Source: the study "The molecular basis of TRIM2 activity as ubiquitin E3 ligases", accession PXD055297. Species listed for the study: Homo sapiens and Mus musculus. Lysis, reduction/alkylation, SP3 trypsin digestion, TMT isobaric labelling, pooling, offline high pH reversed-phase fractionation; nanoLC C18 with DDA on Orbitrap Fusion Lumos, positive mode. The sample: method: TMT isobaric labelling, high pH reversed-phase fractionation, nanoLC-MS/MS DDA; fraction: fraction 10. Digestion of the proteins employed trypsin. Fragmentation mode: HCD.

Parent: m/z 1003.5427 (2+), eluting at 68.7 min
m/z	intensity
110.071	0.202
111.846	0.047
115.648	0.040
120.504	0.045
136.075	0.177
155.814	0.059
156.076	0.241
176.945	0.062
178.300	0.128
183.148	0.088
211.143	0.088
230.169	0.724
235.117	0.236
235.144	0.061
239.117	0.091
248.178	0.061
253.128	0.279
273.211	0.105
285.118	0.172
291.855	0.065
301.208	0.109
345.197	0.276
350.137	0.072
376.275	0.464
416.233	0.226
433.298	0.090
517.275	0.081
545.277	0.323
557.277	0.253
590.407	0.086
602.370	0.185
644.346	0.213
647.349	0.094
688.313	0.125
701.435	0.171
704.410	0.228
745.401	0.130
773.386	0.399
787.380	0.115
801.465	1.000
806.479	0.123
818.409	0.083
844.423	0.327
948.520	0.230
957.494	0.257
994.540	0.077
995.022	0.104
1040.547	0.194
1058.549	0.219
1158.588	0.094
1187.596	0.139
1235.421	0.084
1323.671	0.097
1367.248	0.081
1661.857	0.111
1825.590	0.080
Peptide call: [+229.1629]-ADEVEALTFPPSSGK[+229.1629] [very high]
Mods: a TMT 6/10/11-plex tag on the N-terminus and a TMT 6/10/11-plex tag on K15; Formula: C84[13C]8H146N18[15N]2O29; Calculated monoisotopic mass: 2005.0774 Da; Precursor mass error: -3.2 ppm; Share of listed intensity explained: 56%; Bonds covered: 12 of 14; Observed mass: 2005.071 Da
Fragment ions: 230.169 whole tag, 273.211 a1, 301.208 b1, 376.275 y1, 416.233 b2, 433.298 y2, 517.275 a3, 545.277 b3, 644.346 b4, 704.410 y5, 773.386 b5, 801.465 y6, 844.423 b6, 948.520 y7, 957.494 b7, 994.540 precursor-H2O^2, 995.022 precursor-NH3^2, 1040.547 b8-H2O, 1058.549 b8, 1187.596 b9-H2O